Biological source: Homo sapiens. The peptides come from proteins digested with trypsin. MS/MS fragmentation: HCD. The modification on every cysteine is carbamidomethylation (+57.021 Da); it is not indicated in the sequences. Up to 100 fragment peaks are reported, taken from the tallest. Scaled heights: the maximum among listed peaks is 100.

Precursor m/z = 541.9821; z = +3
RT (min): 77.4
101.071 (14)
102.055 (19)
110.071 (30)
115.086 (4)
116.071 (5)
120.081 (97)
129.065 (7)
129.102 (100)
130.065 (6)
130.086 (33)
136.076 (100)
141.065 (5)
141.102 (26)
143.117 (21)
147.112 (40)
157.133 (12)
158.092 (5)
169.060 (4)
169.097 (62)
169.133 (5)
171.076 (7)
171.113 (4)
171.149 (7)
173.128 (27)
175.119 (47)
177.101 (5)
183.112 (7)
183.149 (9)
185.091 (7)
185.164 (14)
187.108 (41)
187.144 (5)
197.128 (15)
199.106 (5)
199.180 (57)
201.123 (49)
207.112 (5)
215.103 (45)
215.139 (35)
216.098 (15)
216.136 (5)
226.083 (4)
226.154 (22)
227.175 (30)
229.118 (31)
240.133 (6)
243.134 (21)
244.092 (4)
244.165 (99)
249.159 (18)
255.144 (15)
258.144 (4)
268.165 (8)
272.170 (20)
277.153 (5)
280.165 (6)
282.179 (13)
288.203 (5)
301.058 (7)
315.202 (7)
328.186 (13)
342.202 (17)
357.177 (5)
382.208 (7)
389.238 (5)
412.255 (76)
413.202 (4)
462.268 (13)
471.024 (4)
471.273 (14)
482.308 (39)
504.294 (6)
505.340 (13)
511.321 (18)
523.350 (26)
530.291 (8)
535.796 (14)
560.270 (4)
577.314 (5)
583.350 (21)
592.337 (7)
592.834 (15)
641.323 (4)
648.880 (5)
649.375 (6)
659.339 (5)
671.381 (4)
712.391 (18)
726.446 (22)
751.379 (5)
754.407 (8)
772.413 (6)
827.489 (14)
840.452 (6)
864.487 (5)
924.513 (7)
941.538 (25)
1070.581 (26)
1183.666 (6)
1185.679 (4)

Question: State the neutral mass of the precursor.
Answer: 1622.924 Da. Working: subtract the proton mass 1.00728 from the m/z, then multiply by 3.

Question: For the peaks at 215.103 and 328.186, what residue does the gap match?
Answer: The residue mass of leucine or isoleucine (L/I) is 113.084, which matches the gap of 113.083.

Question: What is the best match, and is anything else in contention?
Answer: VDLILENTSKVPAPK (high)

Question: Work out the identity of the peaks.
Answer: 102.055 -> imm. E, 129.102 -> y(1)-H2O, 130.086 -> y(1)-NH3, 147.112 -> y(1), 187.108 -> a(2), 215.103 -> b(2), 226.154 -> y(2)-H2O, 244.165 -> y(2), 268.165 -> int(VPA), 315.202 -> y(3), 328.186 -> b(3), 342.202 -> int(DLI), 357.177 -> int(LEN), 412.255 -> y(4), 462.268 -> y(9)-H2O++, 471.273 -> y(9)++, 511.321 -> y(5), 535.796 -> y(10)++, 592.337 -> y(11)++, 648.880 -> y(12)++, 726.446 -> y(7), 827.489 -> y(8), 924.513 -> y(9)-NH3, 941.538 -> y(9), 1070.581 -> y(10), 1183.666 -> y(11)

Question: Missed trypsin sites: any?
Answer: No cut occurred after K10, so the count is 1.

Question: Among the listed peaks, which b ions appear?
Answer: b2 and b3.

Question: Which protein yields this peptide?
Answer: Ribosome biogenesis protein NOP53 (NOP53, Q9NZM5), residues 118 to 132.

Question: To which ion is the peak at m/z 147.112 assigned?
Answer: The signal at m/z 147.112 is annotated y(1): the last residue (K), charge 1+.